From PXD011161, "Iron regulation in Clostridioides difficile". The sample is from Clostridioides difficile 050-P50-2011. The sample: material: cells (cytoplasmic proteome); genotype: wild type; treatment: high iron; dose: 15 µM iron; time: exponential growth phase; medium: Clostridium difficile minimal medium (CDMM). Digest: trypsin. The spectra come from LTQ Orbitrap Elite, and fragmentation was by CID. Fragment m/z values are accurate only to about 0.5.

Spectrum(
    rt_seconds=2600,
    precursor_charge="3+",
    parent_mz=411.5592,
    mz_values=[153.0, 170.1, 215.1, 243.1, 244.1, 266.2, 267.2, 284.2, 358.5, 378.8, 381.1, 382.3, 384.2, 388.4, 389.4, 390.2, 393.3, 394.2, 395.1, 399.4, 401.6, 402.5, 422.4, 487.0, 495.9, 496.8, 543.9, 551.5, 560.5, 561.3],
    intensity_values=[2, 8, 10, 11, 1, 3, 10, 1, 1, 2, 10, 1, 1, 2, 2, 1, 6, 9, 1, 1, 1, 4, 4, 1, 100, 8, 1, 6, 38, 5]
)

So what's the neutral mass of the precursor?
Evaluating 3 × (m/z − 1.00728) gives 1231.656 Da.

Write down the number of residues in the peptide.
11 residues in total.

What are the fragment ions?
y7++ at 378.8 | y8++ +S at 422.4 | y9++ +F at 495.9 | y10++ +E at 560.5 | b2 +IE at 243.1 | b7++ at 402.5 | y10-H2O++ at 551.5 | b7-H2O++ at 393.3 | a2 at 215.1

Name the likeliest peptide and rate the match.
IEFSGLRPGEK [confident]

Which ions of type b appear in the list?
b2 and b7.

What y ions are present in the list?
y7, y8, y9 and y10.